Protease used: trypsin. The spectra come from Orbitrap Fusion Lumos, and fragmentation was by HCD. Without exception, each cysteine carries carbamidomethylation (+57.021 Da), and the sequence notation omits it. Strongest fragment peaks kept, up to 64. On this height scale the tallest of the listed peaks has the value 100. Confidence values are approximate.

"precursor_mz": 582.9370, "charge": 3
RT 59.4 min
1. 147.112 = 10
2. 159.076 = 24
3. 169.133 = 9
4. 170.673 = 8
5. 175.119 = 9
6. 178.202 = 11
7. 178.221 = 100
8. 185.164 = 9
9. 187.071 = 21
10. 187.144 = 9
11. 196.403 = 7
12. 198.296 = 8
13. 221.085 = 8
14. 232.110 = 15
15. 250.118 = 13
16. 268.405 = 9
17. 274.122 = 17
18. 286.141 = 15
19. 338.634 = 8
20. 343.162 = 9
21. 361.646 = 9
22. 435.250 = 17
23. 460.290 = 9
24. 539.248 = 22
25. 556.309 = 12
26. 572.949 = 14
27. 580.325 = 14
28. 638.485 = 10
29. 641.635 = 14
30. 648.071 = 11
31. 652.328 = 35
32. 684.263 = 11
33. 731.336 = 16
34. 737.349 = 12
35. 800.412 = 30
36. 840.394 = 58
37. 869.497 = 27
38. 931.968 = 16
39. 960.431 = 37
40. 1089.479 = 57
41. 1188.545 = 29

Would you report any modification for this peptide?
Yes, this peptide has a diglycine remnant of ubiquitin on K11.

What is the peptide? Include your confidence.
DAVLCVECGYK(+114.04)YR 0.99

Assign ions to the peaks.
159.08: a2, 175.12: y1, 187.07: b2, 286.14: b3, 580.33: y3, 731.34: y10^2, 800.41: y5, 960.43: y6, 1089.48: y7, 1188.55: y8